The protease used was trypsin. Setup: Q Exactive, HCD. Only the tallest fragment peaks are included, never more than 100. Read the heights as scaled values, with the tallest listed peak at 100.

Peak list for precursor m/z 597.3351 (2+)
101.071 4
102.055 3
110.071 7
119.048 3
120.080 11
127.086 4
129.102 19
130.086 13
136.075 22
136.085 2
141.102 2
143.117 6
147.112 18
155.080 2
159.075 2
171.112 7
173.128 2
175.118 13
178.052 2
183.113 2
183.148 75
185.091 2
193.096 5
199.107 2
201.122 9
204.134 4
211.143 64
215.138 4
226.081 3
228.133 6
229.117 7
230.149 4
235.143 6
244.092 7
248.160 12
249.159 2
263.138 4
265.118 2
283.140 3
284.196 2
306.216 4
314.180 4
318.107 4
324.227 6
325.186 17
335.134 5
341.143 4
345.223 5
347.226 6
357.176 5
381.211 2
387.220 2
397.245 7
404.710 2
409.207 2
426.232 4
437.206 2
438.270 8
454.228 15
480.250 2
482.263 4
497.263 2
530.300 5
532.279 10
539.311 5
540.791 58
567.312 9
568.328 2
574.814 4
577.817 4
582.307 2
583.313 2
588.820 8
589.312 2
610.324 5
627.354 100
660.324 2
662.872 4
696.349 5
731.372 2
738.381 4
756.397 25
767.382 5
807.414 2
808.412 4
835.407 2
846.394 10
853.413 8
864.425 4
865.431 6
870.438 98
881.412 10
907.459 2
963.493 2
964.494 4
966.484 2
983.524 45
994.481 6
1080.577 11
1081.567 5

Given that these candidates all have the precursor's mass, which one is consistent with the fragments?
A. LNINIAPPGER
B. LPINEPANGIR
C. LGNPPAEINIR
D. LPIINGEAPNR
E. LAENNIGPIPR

Best fit: B

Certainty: 99%
Assigned peaks: 175.118 (y1), 345.223 (y3), 530.300 (y5), 627.354 (y6), 314.180 (y6^2), 756.397 (y7), 870.438 (y8), 983.524 (y9), 1080.577 (y10), 540.791 (y10^2), 211.143 (b2), 324.227 (b3), 438.270 (b4), 567.312 (b5), 610.324 (y6-NH3), 738.381 (y7-H2O), 853.413 (y8-NH3), 532.279 (y10-NH3^2), 306.216 (b3-H2O), 183.148 (a2), 588.820 (precursor-NH3^2), 143.117 (int. GI-CO), 171.112 (int. GI), 226.081 (int. NE-H2O), 228.133 (int. IN), 244.092 (int. NE), 283.140 (int. PAN), 325.186 (int. PIN), 341.143 (int. NEP), 357.176 (int. INE), 454.228 (int. PINE), 102.055 (imm E)